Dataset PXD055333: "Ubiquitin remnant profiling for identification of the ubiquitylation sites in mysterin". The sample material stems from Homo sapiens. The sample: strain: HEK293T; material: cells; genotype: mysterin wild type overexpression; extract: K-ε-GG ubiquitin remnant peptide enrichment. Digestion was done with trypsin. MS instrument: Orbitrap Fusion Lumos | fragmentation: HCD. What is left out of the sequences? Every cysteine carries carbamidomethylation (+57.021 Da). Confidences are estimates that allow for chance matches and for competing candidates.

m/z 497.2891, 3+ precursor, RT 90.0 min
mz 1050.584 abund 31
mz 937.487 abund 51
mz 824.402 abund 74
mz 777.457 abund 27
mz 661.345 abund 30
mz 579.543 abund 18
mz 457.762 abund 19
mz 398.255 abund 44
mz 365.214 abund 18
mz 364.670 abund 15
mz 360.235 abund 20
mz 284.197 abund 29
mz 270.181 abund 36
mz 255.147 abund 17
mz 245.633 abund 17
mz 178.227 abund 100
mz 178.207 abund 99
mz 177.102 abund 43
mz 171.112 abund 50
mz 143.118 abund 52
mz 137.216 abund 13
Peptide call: GLVAVLLYWDGKR
Confidence: very strong, 99%
PTMs: none
Chemical formula: C71H112N18O17
Precursor mass error: +0.1 ppm
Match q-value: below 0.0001
Protein: Nuclear pore complex protein Nup205 (NUP205, Q92621)
Protein positions: 128-140
Protein's organism: Homo sapiens
Residues whose order the peaks leave open: G1-L2, A4-L6, W9-D10, G11-R13
Peak assignments:
mz 1050.584 abund 31 = ?
mz 937.487 abund 51 = y7
mz 824.402 abund 74 = y6
mz 777.457 abund 27 = ?
mz 661.345 abund 30 = y5
mz 579.543 abund 18 = ?
mz 457.762 abund 19 = ?
mz 398.255 abund 44 = ?
mz 365.214 abund 18 = ?
mz 364.670 abund 15 = ?
mz 360.235 abund 20 = y3
mz 284.197 abund 29 = int. LVA
mz 270.181 abund 36 = b3
mz 255.147 abund 17 = ?
mz 245.633 abund 17 = ?
mz 178.227 abund 100 = ?
mz 178.207 abund 99 = ?
mz 177.102 abund 43 = ?
mz 171.112 abund 50 = b2
mz 143.118 abund 52 = a2
mz 137.216 abund 13 = ?